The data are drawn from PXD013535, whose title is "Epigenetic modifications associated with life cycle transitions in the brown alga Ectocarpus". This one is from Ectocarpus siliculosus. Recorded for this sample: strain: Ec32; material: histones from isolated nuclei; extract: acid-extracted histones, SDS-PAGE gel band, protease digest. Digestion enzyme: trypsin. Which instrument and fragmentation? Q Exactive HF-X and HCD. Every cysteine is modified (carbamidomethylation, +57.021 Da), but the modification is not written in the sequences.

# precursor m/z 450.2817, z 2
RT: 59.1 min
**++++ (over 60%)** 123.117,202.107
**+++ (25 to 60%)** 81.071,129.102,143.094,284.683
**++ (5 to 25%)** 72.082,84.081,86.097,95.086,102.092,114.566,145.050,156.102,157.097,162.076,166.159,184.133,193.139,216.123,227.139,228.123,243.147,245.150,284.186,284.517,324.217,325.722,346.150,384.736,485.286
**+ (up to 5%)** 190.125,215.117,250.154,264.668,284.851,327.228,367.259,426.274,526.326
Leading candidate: GVLDVVAVK
Conf.: about even
Observed mass: 898.549 Da
Annotated peaks: 129.102 = a2 | 84.081 = Imm-K-NH3 | 86.097 = Imm-L/I | 157.097 = b2 | 72.082 = Imm-V